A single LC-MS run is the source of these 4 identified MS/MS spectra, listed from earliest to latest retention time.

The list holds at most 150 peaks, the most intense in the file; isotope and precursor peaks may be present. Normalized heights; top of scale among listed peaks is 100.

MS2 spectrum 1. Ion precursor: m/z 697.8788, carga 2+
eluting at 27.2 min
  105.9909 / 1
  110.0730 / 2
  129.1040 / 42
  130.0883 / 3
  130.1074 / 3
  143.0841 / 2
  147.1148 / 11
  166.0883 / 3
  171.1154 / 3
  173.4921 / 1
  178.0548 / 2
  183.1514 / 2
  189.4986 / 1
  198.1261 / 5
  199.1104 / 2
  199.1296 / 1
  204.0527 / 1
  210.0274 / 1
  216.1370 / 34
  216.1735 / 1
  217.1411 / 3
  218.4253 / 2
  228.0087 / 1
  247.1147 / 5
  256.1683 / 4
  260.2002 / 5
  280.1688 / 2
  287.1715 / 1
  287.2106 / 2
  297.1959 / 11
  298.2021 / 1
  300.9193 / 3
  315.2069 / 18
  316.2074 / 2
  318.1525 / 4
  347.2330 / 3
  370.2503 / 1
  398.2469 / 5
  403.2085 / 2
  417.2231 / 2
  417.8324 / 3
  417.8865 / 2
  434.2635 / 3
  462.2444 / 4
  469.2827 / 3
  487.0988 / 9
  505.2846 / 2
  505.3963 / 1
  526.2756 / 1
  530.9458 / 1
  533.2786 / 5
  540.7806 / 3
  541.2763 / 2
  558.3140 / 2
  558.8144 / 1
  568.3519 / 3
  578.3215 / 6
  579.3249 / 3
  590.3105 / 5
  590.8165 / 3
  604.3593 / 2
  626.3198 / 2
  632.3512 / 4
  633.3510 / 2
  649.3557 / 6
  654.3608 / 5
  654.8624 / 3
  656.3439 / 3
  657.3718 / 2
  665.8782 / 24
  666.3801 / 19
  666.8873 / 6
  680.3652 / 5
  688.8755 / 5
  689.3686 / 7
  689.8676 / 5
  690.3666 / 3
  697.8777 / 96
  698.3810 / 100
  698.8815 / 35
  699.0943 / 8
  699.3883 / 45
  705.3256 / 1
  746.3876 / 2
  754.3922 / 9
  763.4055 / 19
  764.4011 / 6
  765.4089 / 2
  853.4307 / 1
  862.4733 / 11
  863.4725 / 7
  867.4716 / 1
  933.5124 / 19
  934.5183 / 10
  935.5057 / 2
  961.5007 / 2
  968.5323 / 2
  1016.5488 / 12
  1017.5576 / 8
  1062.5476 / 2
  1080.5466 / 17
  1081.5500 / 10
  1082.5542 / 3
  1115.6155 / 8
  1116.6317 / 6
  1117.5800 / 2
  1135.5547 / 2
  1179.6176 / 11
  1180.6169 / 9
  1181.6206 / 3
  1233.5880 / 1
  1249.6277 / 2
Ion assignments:
m/z 147.11: y1
m/z 260.20: y2
m/z 347.23: y3
m/z 434.26: y4
m/z 578.32: y6
m/z 649.36: y7
m/z 763.41: y8
m/z 862.47: y9
m/z 933.51: y10
m/z 1080.55: y11
m/z 540.78: y11++
m/z 1179.62: y12
m/z 590.31: y12++
m/z 654.36: y13++
m/z 216.14: b2
m/z 315.21: b3
m/z 462.24: b4
m/z 533.28: b5
m/z 632.35: b6
m/z 1135.55: b12
m/z 129.10: y1-H2O
m/z 130.09: y1-NH3
m/z 1016.55: y11-CH4SO
m/z 1062.55: y11-H2O
m/z 1115.62: y12-CH4SO
m/z 558.31: y12-CH4SO++
m/z 198.13: b2-H2O
m/z 199.11: b2-NH3
m/z 297.20: b3-H2O
m/z 398.25: b4-CH4SO
m/z 469.28: b5-CH4SO
m/z 568.35: b6-CH4SO
m/z 287.21: a3
m/z 505.28: a5
m/z 604.36: a6
m/z 665.88: precursor-CH4SO++
m/z 688.88: precursor-H2O++
m/z 689.37: precursor-NH3++
m/z 697.88: precursor++
m/z 171.12: internal-AV
m/z 247.11: internal-VM[Oxidation]
m/z 318.15: internal-VM[Oxidation]A
m/z 417.22: internal-VM[Oxidation]AV
m/z 130.11: y1-H2O iso1
m/z 199.13: b2-H2O iso1
m/z 217.14: b2 iso1
m/z 298.20: b3-H2O iso1
m/z 316.21: b3 iso1
m/z 558.81: y12-CH4SO++ iso1
m/z 579.32: y6 iso1
m/z 590.82: y12++ iso1
m/z 633.35: b6 iso1
m/z 654.86: y13++ iso1
m/z 666.38: precursor-CH4SO++ iso1
m/z 666.89: precursor-CH4SO++ iso2
m/z 689.87: precursor-NH3++ iso1
m/z 690.37: precursor-NH3++ iso2
m/z 698.38: precursor++ iso1
m/z 698.88: precursor++ iso2
m/z 699.39: precursor++ iso3
m/z 863.47: y9 iso1
m/z 934.52: y10 iso1
m/z 1017.56: y11-CH4SO iso1
m/z 1081.55: y11 iso1
m/z 1082.55: y11 iso2
m/z 1180.62: y12 iso1
m/z 1181.62: y12 iso2
Candidate: SKVM[Oxidation]AVNAGSSSLK
Match confidence: confident
Bond coverage: 12 of 13

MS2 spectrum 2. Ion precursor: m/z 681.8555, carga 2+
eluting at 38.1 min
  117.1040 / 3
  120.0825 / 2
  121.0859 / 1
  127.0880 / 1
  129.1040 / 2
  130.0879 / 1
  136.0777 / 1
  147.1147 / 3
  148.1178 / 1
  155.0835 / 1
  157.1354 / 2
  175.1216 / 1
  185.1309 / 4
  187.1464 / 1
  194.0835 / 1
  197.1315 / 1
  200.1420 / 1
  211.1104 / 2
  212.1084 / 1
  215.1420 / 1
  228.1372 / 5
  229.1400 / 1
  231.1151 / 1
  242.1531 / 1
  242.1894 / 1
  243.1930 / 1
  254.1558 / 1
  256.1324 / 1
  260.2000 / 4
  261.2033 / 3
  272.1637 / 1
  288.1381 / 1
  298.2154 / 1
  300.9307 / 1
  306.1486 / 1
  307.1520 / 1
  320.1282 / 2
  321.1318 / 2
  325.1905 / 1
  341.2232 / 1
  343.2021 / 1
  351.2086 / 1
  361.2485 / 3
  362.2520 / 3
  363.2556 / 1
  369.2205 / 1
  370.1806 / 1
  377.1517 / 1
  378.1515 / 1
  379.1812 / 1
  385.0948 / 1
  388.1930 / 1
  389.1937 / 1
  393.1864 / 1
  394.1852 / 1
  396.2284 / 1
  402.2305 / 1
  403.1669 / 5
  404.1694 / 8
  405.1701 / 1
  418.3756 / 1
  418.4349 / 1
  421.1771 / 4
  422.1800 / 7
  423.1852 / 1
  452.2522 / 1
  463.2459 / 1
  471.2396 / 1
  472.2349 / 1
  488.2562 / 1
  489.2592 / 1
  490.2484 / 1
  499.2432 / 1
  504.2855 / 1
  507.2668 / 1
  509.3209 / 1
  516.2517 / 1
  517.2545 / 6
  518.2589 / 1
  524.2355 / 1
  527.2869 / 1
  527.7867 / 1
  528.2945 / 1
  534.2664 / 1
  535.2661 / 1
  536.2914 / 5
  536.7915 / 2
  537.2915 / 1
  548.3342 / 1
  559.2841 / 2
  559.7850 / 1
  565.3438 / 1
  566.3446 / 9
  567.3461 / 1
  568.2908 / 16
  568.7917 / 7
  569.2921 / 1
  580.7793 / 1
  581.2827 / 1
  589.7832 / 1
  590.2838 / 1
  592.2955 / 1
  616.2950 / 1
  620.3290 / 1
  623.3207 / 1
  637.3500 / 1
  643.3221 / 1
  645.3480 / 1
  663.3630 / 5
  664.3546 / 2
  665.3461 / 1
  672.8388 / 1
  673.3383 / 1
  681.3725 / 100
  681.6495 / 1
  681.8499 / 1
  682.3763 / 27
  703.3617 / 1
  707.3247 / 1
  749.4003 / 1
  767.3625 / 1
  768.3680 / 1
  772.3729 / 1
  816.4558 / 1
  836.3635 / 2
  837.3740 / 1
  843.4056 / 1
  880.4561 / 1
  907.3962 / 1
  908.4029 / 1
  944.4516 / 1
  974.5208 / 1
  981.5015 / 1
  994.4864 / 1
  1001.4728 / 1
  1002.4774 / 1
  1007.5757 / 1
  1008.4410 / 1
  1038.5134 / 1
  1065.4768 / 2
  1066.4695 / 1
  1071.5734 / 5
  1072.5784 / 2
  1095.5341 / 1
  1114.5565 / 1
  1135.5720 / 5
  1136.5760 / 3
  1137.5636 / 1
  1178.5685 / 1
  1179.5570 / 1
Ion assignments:
m/z 175.12: y1
m/z 620.33: y5
m/z 767.36: y6
m/z 880.46: y7
m/z 981.50: y8
m/z 1038.51: y9
m/z 1135.57: y10
m/z 568.29: y10++
m/z 228.14: b2
m/z 325.19: b3
m/z 703.36: y6-CH4SO
m/z 974.52: y9-CH4SO
m/z 1071.57: y10-CH4SO
m/z 536.29: y10-CH4SO++
m/z 559.28: y10-H2O++
m/z 623.32: y11-H2O++
m/z 211.11: b2-NH3
m/z 200.14: a2
m/z 673.34: precursor-NH3++
m/z 256.13: internal-PGT
m/z 272.16: internal-GTI
m/z 369.22: internal-PGTI
m/z 488.26: internal-IM[Oxidation]LN
m/z 516.25: internal-PGTIM[Oxidation]
m/z 229.14: b2 iso1
m/z 536.79: y10-CH4SO++ iso1
m/z 537.29: y10-CH4SO++ iso2
m/z 559.79: y10-H2O++ iso1
m/z 568.79: y10++ iso1
m/z 569.29: y10++ iso2
m/z 768.37: y6 iso1
m/z 1072.58: y10-CH4SO iso1
m/z 1136.58: y10 iso1
Candidate: VQPGTIM[Oxidation]LNM[Oxidation]AR
Match confidence: confident
Bond coverage: 7 of 11
Further peaks fit a co-eluting peptide: IALGTAEDNVGM[Oxidation]R/2 at m/z 681.85, with b2 185.13, b3 298.22, y3 379.18, y5 592.30, y6 707.32, y7 836.36, y10 1065.48, y11 1178.57

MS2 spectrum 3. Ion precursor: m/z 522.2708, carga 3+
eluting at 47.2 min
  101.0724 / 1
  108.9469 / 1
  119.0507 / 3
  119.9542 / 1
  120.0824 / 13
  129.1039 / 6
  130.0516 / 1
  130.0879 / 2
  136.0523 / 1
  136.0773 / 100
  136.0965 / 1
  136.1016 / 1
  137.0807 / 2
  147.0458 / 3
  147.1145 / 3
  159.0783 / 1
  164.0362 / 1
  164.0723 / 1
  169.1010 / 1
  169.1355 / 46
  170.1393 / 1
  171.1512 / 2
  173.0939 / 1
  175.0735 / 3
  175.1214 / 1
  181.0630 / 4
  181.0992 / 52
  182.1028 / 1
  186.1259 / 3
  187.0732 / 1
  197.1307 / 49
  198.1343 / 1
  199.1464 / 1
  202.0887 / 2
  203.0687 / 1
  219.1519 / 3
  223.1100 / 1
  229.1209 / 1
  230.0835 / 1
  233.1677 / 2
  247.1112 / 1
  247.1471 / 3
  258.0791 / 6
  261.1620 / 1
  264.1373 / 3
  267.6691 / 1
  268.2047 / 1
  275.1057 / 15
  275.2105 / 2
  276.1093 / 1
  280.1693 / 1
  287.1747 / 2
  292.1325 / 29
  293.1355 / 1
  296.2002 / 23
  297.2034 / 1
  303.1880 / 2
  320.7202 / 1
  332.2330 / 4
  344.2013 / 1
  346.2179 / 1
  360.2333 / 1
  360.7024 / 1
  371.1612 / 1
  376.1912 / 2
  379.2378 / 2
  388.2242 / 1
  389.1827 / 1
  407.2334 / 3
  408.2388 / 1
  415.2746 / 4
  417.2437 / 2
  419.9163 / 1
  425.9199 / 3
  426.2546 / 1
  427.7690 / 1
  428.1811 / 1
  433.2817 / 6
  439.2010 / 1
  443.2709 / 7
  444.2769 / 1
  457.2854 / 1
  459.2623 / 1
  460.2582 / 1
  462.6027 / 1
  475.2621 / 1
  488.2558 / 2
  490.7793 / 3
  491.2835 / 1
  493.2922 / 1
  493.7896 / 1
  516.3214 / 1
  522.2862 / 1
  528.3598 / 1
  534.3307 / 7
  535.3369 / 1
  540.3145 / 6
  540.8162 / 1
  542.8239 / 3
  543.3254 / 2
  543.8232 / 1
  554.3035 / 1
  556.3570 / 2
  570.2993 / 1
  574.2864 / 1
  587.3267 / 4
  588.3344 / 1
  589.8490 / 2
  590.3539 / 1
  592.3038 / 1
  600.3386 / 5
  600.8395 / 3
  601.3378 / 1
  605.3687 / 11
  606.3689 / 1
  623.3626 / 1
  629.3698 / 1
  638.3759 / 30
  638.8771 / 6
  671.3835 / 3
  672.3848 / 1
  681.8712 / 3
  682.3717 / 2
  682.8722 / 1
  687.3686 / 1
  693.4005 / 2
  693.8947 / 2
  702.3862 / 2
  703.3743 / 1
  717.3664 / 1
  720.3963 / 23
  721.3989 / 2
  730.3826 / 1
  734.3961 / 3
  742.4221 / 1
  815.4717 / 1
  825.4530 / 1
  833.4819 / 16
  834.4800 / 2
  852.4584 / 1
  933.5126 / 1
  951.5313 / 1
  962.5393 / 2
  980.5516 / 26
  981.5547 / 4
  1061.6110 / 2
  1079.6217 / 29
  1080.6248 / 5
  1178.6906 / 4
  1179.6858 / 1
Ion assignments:
m/z 175.12: y1
m/z 320.72: y5++
m/z 427.77: y7++
m/z 493.29: y8++
m/z 542.82: y9++
m/z 600.34: y10++
m/z 681.87: y11++
m/z 203.07: b2
m/z 175.07: a2
m/z 136.08: immonium Y
m/z 137.08: immonium Y iso1
m/z 493.79: y8++ iso1
m/z 543.33: y9++ iso1
m/z 543.82: y9++ iso2
m/z 600.84: y10++ iso1
m/z 601.34: y10++ iso2
m/z 682.37: y11++ iso1
m/z 682.87: y11++ iso2
Candidate: DSYDVMVDRVPIR
Match confidence: fairly confident
Bond coverage: 7 of 12; From protein: Sporulation initiation inhibitor protein Soj (KII88_02685, A0AB35FXS4); Protein positions: 59-71; Organism: Leuconostoc gelidum
Further peaks fit a co-eluting peptide: YQPVVFLDATTGKK/3 at m/z 522.96, with y1 147.11, y2 275.21, b2 292.13, y3 332.23, y4 433.28, b4 488.26, y5 534.33, b5 587.33, y6 605.37, y7 720.40, b6 734.40, y8 833.48, y9 980.55, y10 1079.62, y11 1178.69

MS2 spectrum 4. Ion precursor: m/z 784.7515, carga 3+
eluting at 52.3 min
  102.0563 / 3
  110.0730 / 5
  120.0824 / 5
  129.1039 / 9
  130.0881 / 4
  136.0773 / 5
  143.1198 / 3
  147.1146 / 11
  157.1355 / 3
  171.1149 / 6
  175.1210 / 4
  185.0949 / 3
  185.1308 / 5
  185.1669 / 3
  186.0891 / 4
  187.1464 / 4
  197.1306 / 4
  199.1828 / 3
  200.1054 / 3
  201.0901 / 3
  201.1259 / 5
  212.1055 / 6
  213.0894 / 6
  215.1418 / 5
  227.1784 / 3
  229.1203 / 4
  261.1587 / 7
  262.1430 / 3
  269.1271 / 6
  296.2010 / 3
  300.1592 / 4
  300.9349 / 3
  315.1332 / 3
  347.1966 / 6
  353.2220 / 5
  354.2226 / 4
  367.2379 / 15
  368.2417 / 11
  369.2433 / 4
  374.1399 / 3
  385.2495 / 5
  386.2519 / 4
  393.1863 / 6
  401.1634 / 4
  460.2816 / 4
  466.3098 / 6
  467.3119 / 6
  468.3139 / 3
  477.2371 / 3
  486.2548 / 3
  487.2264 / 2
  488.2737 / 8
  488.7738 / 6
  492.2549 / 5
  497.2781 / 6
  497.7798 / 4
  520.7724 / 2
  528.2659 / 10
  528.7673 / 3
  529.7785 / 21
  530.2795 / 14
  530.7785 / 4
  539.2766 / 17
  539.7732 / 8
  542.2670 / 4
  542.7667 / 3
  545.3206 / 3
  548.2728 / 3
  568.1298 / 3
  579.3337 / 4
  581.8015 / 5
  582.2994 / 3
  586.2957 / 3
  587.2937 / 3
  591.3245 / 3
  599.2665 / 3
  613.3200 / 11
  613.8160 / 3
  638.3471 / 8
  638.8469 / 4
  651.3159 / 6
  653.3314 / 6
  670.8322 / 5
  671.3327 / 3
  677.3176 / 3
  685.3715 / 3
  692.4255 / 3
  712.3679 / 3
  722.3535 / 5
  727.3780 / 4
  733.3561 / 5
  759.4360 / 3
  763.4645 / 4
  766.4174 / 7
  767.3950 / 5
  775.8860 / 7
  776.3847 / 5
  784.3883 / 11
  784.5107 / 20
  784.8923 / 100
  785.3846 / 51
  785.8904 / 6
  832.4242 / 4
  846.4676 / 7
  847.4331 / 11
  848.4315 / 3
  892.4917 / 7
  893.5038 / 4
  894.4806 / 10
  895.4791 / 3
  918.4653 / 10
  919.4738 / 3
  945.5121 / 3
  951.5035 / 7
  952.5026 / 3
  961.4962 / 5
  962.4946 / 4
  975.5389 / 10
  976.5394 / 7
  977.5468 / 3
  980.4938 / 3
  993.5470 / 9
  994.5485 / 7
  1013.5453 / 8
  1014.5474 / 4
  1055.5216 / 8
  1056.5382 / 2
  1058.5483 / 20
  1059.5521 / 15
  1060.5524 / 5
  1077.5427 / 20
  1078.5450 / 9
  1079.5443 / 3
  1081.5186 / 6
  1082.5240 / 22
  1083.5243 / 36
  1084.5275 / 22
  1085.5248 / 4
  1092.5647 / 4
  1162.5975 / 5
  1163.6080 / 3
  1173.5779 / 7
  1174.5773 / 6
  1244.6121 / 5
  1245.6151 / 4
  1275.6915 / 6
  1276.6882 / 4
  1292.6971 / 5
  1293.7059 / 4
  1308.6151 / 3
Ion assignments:
m/z 147.11: y1
m/z 262.14: y2
m/z 393.19: y3
m/z 492.25: y4
m/z 591.32: y5
m/z 980.49: y8
m/z 1077.54: y9
m/z 539.28: y9++
m/z 185.13: b2
m/z 653.33: b6
m/z 766.42: b7
m/z 894.48: b8
m/z 951.50: b9
m/z 1162.60: b11
m/z 581.80: b11++
m/z 1275.69: b12
m/z 638.35: b12++
m/z 129.10: y1-H2O
m/z 130.09: y1-NH3
m/z 1013.55: y9-CH4SO
m/z 157.14: a2
m/z 269.13: internal-GPN
m/z 374.14: internal-PEM[Oxidation]
m/z 487.23: internal-LPEM[Oxidation]
m/z 586.30: internal-PEM[Oxidation]LV
m/z 685.37: internal-PEM[Oxidation]LVV
m/z 102.06: immonium E
m/z 110.07: immonium H
m/z 539.77: y9++ iso1
m/z 582.30: b11++ iso1
m/z 638.85: b12++ iso1
m/z 895.48: b8 iso1
m/z 952.50: b9 iso1
m/z 1014.55: y9-CH4SO iso1
m/z 1078.55: y9 iso1
m/z 1079.54: y9 iso2
m/z 1163.61: b11 iso1
m/z 1276.69: b12 iso1
Candidate: IATTHEIQGPNLPEM[Oxidation]LVVMDK
Match confidence: fairly confident
Bond coverage: 13 of 20
Further peaks fit a co-eluting peptide: LLNHTLAETLADPDSGEIIAEK/3 at m/z 784.08, with b2 227.18, y3 347.20, y4 460.28, b5 579.33, y7 759.44, y8 846.47, y9 961.50, b9 993.55, y10 1058.55, y11 1173.58, y12 1244.61, b12 1292.70

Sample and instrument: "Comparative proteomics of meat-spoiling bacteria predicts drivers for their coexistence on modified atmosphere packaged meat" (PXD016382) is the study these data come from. The sample: material: bacterial cells; medium: meat simulation medium; time: exponential growth phase. The proteins had been digested by trypsin. Which instrument and fragmentation? Q Exactive HF-X and HCD.